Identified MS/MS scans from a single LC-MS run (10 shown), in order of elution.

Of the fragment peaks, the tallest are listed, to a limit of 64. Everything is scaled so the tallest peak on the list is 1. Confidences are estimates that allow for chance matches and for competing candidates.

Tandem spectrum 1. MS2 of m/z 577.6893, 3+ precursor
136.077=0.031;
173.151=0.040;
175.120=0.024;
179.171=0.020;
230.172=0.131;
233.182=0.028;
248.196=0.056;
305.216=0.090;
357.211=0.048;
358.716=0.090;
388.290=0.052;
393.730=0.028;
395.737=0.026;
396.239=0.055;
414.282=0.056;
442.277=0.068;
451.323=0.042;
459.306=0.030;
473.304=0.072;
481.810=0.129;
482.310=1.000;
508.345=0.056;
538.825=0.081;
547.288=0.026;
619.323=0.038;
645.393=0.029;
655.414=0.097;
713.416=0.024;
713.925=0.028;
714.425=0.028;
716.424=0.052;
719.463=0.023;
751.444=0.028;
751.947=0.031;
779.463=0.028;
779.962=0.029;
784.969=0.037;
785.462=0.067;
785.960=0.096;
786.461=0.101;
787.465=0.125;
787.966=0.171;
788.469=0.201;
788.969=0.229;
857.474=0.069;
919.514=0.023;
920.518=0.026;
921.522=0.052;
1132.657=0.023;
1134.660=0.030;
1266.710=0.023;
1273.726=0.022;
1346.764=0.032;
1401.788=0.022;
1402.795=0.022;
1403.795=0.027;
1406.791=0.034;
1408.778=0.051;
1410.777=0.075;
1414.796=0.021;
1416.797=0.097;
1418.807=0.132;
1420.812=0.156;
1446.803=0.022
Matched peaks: 451.323 y(1) +K[TMTpro], 508.345 y(2) +G, 655.414 y(3) +F, 857.474 y(5) +SD, 645.393 y(6)^2 +K[TMTpro], 442.277 b(1) +[TMTpro]-H, 538.825 b(4)^2 +K[TMTpro]SD, 414.282 a(1), 305.216 whole tag
Candidate sequences:
  [TMTpro]-HK[TMTpro]SDFGK[TMTpro] | fairly confident
Calculated monoisotopic mass: 1730.0297 Da; Source protein: Calreticulin (Calr, P14211); Residues: 42-48

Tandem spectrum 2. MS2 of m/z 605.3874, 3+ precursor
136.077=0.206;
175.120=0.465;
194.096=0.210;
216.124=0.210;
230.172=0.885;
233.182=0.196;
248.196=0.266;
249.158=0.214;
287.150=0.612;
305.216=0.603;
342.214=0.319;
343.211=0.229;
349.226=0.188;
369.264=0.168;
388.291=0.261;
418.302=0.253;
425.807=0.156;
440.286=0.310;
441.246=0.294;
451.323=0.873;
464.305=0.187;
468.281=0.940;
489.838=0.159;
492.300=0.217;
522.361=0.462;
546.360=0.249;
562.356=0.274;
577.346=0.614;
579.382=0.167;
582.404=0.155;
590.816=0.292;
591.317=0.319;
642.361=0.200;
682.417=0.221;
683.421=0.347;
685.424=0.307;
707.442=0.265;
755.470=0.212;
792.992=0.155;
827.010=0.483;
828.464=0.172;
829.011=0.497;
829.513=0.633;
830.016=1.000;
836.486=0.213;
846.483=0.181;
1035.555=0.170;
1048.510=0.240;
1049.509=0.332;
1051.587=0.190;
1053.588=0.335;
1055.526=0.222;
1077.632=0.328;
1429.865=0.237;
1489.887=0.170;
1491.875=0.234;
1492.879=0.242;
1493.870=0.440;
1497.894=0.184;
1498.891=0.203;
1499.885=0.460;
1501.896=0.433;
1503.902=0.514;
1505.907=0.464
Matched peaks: 451.323 y(1) +K[TMTpro], 579.382 y(2) +Q, 707.442 y(3) +Q, 836.486 y(4) +E, 1077.632 y(6) +LQ, 369.264 b(1)^2 +[TMTpro]-K[TMTpro], 425.807 b(2)^2 +L, 489.838 b(3)^2 +Q, 682.417 b(6)^2 +EQQ, 562.356 y(2)-NH3, 305.216 whole tag
Candidate sequences:
  [TMTpro]-K[TMTpro]LQEQQK[TMTpro] | fairly confident
Calculated monoisotopic mass: 1813.1243 Da; Source protein: Tetratricopeptide repeat protein 33 (Ttc33, Q9D6K7); Residues: 173-179

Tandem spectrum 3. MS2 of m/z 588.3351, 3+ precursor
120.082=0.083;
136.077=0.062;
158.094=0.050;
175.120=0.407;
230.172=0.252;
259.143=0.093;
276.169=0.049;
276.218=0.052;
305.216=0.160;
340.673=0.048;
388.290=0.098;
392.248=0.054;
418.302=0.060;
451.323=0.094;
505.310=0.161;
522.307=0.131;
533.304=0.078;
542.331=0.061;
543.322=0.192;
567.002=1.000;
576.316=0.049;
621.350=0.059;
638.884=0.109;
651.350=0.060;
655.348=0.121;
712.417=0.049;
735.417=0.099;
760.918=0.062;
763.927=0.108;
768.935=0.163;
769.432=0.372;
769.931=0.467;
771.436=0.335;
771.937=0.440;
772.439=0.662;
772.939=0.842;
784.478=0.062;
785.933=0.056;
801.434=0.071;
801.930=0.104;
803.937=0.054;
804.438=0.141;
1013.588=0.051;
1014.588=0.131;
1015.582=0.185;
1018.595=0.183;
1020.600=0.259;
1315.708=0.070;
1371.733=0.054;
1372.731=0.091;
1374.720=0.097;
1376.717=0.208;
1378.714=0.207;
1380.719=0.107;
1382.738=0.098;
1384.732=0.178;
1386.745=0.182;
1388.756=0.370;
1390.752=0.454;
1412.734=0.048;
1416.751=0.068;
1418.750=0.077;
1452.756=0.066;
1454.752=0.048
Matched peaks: 175.120 y(1) +R, 276.169 y(2) +T, 522.307 y(4) +VF, 651.350 y(5) +E, 542.331 y(6)^2 +K[TMTpro], 533.304 b(3) +[TMTpro]-GGN, 621.350 b(6)^2 +M[Oxidation]K[TMTpro]E, 158.094 y(1)-NH3, 259.143 y(2)-NH3, 1384.732 y(9)-NH3, 735.417 b(8)-H2O^2, 785.933 b(9)-H2O^2, 505.310 a(3), 567.002 precursor-CH4SO^3, 120.082 immonium F, 305.216 whole tag
Candidate sequences:
  [TMTpro]-GGNM[Oxidation]K[TMTpro]EVFTR | fairly confident
Calculated monoisotopic mass: 1761.9693 Da; Source protein: Creatine kinase B-type (Ckb, Q04447); Residues: 243-252

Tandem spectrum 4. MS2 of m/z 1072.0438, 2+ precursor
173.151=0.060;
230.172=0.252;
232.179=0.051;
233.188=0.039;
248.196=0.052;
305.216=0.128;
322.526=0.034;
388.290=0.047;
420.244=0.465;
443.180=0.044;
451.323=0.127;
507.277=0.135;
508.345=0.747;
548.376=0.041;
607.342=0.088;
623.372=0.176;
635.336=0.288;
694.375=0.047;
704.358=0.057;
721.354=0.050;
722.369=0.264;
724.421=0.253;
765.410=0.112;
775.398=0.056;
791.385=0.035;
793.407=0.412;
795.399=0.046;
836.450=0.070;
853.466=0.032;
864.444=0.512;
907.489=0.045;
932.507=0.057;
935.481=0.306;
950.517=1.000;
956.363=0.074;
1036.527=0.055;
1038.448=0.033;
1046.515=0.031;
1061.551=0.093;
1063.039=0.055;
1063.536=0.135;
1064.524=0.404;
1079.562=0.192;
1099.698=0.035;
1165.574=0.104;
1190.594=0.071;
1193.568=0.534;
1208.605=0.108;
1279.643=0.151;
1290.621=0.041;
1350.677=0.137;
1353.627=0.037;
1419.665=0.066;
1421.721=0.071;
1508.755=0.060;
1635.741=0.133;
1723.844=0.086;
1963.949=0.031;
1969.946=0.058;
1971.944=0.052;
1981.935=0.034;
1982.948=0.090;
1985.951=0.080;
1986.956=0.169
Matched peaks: 451.323 y(1) +K[TMTpro], 508.345 y(2) +G, 623.372 y(3) +D, 724.421 y(4) +T, 853.466 y(5) +E, 950.517 y(6) +P, 1079.562 y(7) +E, 1208.605 y(8) +E, 1279.643 y(9) +A, 1350.677 y(10) +A, 1421.721 y(11) +A, 1508.755 y(12) +S, 1723.844 y(14) +SQ, 420.244 b(1) +[TMTpro]-D, 507.277 b(2) +S, 635.336 b(3) +Q, 722.369 b(4) +S, 793.407 b(5) +A, 864.444 b(6) +A, 935.481 b(7) +A, 1064.524 b(8) +E, 1193.568 b(9) +E, 1290.621 b(10) +P, 1419.665 b(11) +E, 1635.741 b(13) +TD, 932.507 y(6)-H2O, 1061.551 y(7)-H2O, 1190.594 y(8)-H2O, 704.358 b(4)-H2O, 775.398 b(5)-H2O, 1046.515 b(8)-H2O, 607.342 a(3), 694.375 a(4), 765.410 a(5), 836.450 a(6), 907.489 a(7), 1036.527 a(8), 1165.574 a(9), 1063.039 precursor-H2O^2, 1063.536 precursor-NH3^2, 443.180 internal PETD, 305.216 whole tag
Candidate sequences:
  [TMTpro]-DSQSAAAEEPETDGK[TMTpro] | confident
Calculated monoisotopic mass: 2142.0574 Da; Source protein: Protein PRRC2A (Prrc2a, Q7TSC1); Residues: 360-374

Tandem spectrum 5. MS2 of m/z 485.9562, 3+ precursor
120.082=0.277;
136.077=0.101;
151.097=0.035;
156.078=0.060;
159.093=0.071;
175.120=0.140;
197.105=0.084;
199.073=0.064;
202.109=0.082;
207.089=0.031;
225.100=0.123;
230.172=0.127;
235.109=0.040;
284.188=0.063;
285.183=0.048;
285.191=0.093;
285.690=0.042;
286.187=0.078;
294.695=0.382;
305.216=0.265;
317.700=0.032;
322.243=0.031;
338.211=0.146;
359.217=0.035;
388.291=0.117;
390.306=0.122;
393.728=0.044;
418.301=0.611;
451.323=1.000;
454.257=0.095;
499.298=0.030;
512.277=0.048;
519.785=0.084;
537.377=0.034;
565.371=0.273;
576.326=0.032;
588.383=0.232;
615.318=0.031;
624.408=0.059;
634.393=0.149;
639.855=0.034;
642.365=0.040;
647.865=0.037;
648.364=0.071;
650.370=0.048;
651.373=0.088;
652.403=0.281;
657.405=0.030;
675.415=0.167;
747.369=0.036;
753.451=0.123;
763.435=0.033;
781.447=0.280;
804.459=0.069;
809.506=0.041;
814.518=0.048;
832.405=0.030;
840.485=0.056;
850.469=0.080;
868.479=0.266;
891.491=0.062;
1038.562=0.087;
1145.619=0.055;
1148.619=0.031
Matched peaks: 451.323 y(1) +K[TMTpro], 588.383 y(2) +H, 294.695 y(2)^2, 675.415 y(3) +S, 338.211 y(3)^2, 804.459 y(4) +E, 891.491 y(5) +S, 1038.562 y(6) +F, 519.785 y(6)^2, 418.301 b(1) +[TMTpro]-I, 565.371 b(2) +F, 652.403 b(3) +S, 781.447 b(4) +E, 868.479 b(5) +S, 657.405 y(3)-H2O, 393.728 y(4)-H2O^2, 634.393 b(3)-H2O, 763.435 b(4)-H2O, 850.469 b(5)-H2O, 390.306 a(1), 537.377 a(2), 624.408 a(3), 753.451 a(4), 840.485 a(5), 197.105 internal SH-CO, 207.089 internal SH-H2O, 225.100 internal SH, 235.109 internal FS, 120.082 immonium F, 305.216 whole tag
Candidate sequences:
  [TMTpro]-IFSESHK[TMTpro] | confident
Calculated monoisotopic mass: 1454.8379 Da; Source protein: Integrator complex subunit 13 (IntS13, Q8QZV7); Residues: 3-9

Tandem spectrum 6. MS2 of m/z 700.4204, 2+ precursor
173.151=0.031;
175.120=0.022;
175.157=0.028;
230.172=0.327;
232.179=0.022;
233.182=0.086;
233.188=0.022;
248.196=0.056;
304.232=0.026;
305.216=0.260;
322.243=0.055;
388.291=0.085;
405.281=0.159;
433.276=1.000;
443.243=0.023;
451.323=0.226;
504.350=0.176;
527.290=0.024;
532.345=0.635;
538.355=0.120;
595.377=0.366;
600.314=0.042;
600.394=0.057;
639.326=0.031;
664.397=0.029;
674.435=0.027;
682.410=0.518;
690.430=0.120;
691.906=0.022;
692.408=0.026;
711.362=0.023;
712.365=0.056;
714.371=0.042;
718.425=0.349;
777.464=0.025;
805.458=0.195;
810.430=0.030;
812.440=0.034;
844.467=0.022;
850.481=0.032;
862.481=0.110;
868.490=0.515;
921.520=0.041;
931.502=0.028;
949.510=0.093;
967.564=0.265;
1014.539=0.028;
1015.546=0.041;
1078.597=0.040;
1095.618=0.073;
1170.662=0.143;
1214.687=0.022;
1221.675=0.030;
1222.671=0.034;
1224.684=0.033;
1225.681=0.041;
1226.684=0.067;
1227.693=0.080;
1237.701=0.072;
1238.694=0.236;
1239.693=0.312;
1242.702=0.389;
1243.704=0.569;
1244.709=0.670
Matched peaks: 451.323 y(1) +K[TMTpro], 538.355 y(2) +S, 595.377 y(3) +G, 682.410 y(4) +S, 868.490 y(5) +W, 967.564 y(6) +V, 433.276 b(1) +[TMTpro]-Q, 532.345 b(2) +V, 718.425 b(3) +W, 805.458 b(4) +S, 862.481 b(5) +G, 949.510 b(6) +S, 664.397 y(4)-H2O, 850.481 y(5)-H2O, 844.467 b(5)-H2O, 931.502 b(6)-H2O, 405.281 a(1), 504.350 a(2), 690.430 a(3), 777.464 a(4), 921.520 a(6), 691.906 precursor-NH3^2, 305.216 whole tag, 692.408 precursor-NH3^2 iso1
Candidate sequences:
  [TMTpro]-QVWSGSK[TMTpro] | confident
Calculated monoisotopic mass: 1398.8116 Da; Source protein: Protein OS-9 (Os9, Q8K2C7); Residues: 282-288

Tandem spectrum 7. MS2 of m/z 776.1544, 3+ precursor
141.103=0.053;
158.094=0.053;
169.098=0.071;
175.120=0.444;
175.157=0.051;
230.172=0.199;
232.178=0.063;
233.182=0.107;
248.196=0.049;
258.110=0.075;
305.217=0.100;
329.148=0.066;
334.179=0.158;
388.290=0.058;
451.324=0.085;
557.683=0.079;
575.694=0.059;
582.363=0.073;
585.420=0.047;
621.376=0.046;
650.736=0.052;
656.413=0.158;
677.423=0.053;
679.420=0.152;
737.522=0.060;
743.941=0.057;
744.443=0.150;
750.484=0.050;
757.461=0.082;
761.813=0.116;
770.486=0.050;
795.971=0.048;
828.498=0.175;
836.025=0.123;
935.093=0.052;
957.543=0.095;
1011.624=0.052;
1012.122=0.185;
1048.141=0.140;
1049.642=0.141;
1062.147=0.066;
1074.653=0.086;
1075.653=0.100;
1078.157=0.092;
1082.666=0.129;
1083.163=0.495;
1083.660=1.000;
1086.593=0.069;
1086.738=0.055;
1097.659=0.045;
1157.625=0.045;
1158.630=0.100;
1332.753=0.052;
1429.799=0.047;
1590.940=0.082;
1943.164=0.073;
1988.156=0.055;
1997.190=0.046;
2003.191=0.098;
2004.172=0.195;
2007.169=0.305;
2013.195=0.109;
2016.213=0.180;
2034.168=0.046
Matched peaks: 175.120 y(1) +R, 656.413 y(6), 757.461 y(7) +T, 828.498 y(8) +A, 957.543 y(9) +E, 1086.593 y(10) +E, 1157.625 y(11) +A, 737.522 b(1) +[TMTpro]-K[TMTpro], 585.420 b(2)^2 +K[TMTpro], 836.025 b(7)^2, 158.094 y(1)-NH3, 305.217 whole tag
Candidate sequences:
  [TMTpro]-K[TMTpro]K[TMTpro]AEEATPVTALR | confident
Calculated monoisotopic mass: 2325.4202 Da

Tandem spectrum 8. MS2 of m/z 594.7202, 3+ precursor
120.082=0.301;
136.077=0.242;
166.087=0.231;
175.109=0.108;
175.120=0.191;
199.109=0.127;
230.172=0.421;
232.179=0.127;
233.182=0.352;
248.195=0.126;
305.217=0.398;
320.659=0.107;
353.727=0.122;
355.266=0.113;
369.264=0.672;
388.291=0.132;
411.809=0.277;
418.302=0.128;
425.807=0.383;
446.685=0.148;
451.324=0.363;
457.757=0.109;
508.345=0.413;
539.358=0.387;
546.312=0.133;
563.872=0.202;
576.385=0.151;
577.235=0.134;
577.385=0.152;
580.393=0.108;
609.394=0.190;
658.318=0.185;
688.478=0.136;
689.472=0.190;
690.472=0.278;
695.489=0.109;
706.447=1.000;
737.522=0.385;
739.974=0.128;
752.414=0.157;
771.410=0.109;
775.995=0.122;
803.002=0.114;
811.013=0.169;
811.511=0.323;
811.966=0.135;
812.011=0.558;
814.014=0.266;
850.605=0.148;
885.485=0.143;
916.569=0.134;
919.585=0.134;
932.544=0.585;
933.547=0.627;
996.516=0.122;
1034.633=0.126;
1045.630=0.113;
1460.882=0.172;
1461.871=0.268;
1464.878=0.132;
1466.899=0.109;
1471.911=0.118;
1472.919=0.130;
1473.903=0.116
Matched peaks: 451.324 y(1) +K[TMTpro], 508.345 y(2) +G, 609.394 y(3) +T, 706.447 y(4) +P, 353.727 y(4)^2, 932.544 y(6) +PE, 1045.630 y(7) +I, 737.522 b(1) +[TMTpro]-K[TMTpro], 369.264 b(1)^2, 850.605 b(2) +I, 425.807 b(2)^2, 305.217 whole tag, 933.547 y(6) iso1
Candidate sequences:
  [TMTpro]-K[TMTpro]IPEPTGK[TMTpro] | confident
Calculated monoisotopic mass: 1781.1233 Da; Source protein: Katanin-interacting protein (Katnip, Q8C753); Residues: 740-747

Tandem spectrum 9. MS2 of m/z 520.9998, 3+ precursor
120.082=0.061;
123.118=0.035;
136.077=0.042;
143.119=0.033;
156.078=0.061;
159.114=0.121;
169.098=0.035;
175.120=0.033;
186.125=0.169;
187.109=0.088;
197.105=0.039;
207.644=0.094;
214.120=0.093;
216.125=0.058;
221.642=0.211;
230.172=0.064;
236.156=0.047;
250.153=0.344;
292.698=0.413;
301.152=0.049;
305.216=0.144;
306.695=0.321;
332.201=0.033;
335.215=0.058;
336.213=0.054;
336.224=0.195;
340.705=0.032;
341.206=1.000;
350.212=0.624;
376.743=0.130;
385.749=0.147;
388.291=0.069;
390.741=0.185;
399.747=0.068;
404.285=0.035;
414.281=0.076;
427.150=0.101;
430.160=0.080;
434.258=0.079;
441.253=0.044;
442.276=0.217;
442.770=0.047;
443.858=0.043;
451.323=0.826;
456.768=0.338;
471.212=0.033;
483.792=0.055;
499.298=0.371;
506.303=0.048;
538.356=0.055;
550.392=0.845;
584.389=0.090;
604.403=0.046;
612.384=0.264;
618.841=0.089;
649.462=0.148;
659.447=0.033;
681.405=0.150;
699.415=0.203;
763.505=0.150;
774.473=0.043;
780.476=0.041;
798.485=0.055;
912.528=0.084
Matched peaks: 451.323 y(1) +K[TMTpro], 550.392 y(2) +V, 649.462 y(3) +V, 763.505 y(4) +N, 442.276 b(1) +[TMTpro]-H, 221.642 b(1)^2, 499.298 b(2) +G, 250.153 b(2)^2, 612.384 b(3) +L, 306.695 b(3)^2, 699.415 b(4) +S, 350.212 b(4)^2, 798.485 b(5) +V, 399.747 b(5)^2, 912.528 b(6) +N, 456.768 b(6)^2, 506.303 b(7)^2 +V, 681.405 b(4)-H2O, 341.206 b(4)-H2O^2, 780.476 b(5)-H2O, 390.741 b(5)-H2O^2, 414.281 a(1), 584.389 a(3), 159.114 internal SV-CO, 169.098 internal SV-H2O, 186.125 internal VN-CO, 187.109 internal SV, 214.120 internal VN, 301.152 internal SVN, 305.216 whole tag
Candidate sequences:
  [TMTpro]-HGLSVNVVK[TMTpro] | confident
Calculated monoisotopic mass: 1559.9645 Da; Source protein: WD repeat and FYVE domain-containing protein 3 (Wdfy3, Q6VNB8); Residues: 245-253

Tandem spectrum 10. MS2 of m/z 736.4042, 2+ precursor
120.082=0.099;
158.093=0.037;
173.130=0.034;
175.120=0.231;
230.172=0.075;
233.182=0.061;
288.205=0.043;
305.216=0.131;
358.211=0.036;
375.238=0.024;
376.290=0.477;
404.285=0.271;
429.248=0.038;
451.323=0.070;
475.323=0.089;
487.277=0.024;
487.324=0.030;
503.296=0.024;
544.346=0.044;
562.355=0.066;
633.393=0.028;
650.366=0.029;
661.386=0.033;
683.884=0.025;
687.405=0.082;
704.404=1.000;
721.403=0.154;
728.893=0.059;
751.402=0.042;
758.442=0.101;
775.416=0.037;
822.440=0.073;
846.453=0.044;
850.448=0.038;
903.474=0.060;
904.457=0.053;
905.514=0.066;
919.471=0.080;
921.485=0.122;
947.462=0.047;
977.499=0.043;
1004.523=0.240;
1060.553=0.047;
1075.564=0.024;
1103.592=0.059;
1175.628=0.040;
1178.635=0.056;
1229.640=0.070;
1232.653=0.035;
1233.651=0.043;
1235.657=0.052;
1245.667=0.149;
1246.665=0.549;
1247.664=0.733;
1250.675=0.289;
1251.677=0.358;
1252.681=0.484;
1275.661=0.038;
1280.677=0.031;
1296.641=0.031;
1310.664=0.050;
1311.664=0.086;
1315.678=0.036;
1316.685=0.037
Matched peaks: 175.120 y(1) +R, 288.205 y(2) +L, 375.238 y(3) +S, 503.296 y(4) +Q, 650.366 y(5) +F, 721.403 y(6) +A, 850.448 y(7) +E, 921.485 y(8) +A, 404.285 b(1) +[TMTpro]-V, 751.402 b(4) +M[Oxidation]AE, 822.440 b(5) +A, 158.093 y(1)-NH3, 358.211 y(3)-NH3, 903.474 y(8)-H2O, 904.457 y(8)-NH3, 1004.523 y(9)-CH4SO, 487.324 b(2)-CH4SO, 687.405 b(4)-CH4SO, 758.442 b(5)-CH4SO, 905.514 b(6)-CH4SO, 376.290 a(1), 704.404 precursor-CH4SO^2, 120.082 immonium F, 305.216 whole tag
Candidate sequences:
  [TMTpro]-VM[Oxidation]AEAFQSLR | confident
Calculated monoisotopic mass: 1470.7825 Da; Source protein: Glutamate receptor 1 (Gria1, P23818); Residues: 299-308

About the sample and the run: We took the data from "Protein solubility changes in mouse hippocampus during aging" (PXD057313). Species sampled: Mus musculus. Conditions of this sample: run type: fraction series; material: hippocampus; fraction: 13. The protein sample was treated with trypsin for digestion. Tandem mass spectra were obtained on Orbitrap Exploris 480 by means of HCD fragmentation.